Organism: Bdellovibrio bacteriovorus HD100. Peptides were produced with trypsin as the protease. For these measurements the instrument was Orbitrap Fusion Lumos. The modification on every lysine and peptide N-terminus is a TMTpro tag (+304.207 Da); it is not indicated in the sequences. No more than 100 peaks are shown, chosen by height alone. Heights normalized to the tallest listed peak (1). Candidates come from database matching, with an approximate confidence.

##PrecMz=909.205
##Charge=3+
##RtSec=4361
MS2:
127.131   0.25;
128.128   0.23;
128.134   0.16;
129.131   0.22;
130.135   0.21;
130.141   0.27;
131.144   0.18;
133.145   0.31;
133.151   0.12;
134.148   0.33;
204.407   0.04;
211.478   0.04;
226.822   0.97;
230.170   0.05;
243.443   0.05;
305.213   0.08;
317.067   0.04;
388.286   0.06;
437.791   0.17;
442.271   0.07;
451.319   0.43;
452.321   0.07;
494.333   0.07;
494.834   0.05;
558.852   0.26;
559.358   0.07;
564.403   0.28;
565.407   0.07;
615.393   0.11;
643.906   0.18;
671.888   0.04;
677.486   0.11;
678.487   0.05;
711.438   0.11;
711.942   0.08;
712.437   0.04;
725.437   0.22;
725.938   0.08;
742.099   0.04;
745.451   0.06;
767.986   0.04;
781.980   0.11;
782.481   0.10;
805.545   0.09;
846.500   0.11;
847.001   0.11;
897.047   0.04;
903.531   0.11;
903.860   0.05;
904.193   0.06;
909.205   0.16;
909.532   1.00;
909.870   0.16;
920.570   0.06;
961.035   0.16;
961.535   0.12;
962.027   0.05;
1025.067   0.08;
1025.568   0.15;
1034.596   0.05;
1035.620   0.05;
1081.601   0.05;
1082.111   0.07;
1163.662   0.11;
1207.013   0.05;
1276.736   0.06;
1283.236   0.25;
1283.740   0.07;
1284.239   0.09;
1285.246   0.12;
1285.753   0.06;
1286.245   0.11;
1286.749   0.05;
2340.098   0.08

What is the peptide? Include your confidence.
- HKIEIGYLENDQLLK | 0.99

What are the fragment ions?
y(1)	451.319
reporter	134.148
reporter	133.145
y(2)	564.403
reporter	130.141
b(4)^2+	558.852
reporter	127.131
reporter	128.128
b(7)^2+	725.437
reporter	129.131
reporter	130.135
reporter	131.144
b(6)^2+	643.906
b(2)^2+	437.791
prec^3+	909.205
reporter	128.134
b(11)^2+	961.035
b(12)^2+ isotope	1025.568
b(11)^2+ isotope	961.535
reporter	133.151
b(8)^2+	781.980
b(5)^2+	615.393
y(7)	1163.662
b(9)^2+	846.500
b(9)^2+ isotope	847.001
y(3)	677.486
b(8)^2+ isotope	782.481
y(4)	805.545
b(12)^2+	1025.067
b(7)^2+ isotope	725.938
whole tag	305.213
b(4)^2+ isotope	559.358
b(3)^2+	494.333
y(1) isotope	452.321
b(13)^2+ isotope	1082.111
b(1)	442.271
y(2) isotope	565.407
y(8)	1276.736
y(5)	920.570
b(13)^2+	1081.601
y(3) isotope	678.487
b(3)^2+ isotope	494.834

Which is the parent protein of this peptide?
ATP-dependent RNA helicase (rhlB, Q6MHS8), residues 384 to 398.

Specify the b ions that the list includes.
b1, b2, b3, b4, b5, b6, b7, b8, b9, b11, b12 and b13.

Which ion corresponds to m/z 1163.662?
m/z 1163.662 is identified as y(7), representing the last 7 residues (ENDQLLK), charge 1+.

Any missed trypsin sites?
n = 1; after K2.